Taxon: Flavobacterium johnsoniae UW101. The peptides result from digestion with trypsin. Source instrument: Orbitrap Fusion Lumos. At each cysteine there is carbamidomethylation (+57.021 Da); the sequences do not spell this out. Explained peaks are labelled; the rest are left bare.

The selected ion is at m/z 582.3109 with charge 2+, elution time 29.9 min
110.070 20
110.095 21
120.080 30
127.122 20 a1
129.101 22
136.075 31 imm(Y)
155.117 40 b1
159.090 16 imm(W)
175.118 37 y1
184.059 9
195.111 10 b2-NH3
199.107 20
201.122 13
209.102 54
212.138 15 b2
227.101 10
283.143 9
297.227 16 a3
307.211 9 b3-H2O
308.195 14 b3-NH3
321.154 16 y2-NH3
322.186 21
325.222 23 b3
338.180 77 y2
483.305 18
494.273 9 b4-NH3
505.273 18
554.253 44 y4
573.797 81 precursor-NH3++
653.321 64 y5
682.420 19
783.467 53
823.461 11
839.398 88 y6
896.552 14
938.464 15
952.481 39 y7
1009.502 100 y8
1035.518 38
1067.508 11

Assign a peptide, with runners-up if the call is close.
(+26.02)-KGLWVSEYR
Confidence: 0.90

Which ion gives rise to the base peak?
m/z 1009.502 is identified as y8, representing the last 8 residues (GLWVSEYR), charge 1+.

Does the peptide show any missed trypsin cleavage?
Yes, 1; the enzyme did not cut after K1.